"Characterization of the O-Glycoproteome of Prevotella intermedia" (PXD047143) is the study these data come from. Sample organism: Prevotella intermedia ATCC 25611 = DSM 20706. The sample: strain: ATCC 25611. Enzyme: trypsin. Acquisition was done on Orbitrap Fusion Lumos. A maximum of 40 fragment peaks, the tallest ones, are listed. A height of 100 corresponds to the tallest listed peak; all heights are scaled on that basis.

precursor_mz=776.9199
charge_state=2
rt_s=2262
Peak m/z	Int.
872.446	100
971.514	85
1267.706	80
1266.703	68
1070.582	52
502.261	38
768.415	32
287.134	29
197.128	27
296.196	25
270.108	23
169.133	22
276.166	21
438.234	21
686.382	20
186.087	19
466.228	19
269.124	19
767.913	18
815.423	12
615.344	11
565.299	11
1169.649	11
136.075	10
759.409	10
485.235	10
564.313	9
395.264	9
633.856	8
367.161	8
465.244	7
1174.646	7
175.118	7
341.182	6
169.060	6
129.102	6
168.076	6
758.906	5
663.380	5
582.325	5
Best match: QGTPVVVGEALPETR [confident]
Formula: C67H113N19O23
Calculated mass: 1551.8257 Da
Cleavages seen: 12 of 14
Measured neutral mass: 1551.825 Da
Peak labels: 872.446 (y_8); 971.514 (y_9); 1267.706 (y_12 iso1); 1266.703 (y_12); 1070.582 (y_10); 502.261 (y_4); 768.415 (precursor-H2O^2 iso1); 287.134 (b_3); 197.128 (int. PV); 296.196 (int. PVV); 270.108 (b_3-NH3); 169.133 (int. PV-CO); 276.166 (y_2); 686.382 (y_6); 186.087 (b_2); 466.228 (b_5-NH3); 269.124 (b_3-H2O); 767.913 (precursor-H2O^2); 815.423 (y_7); 615.344 (y_5); 565.299 (b_6-NH3); 1169.649 (y_11); 485.235 (y_4-NH3); 564.313 (b_6-H2O); 395.264 (int. PVVV); 633.856 (y_12^2); 367.161 (b_4-NH3); 465.244 (b_5-H2O); 175.118 (y_1); 169.060 (b_2-NH3); 168.076 (b_2-H2O); 663.380 (b_7-H2O); 582.325 (b_6)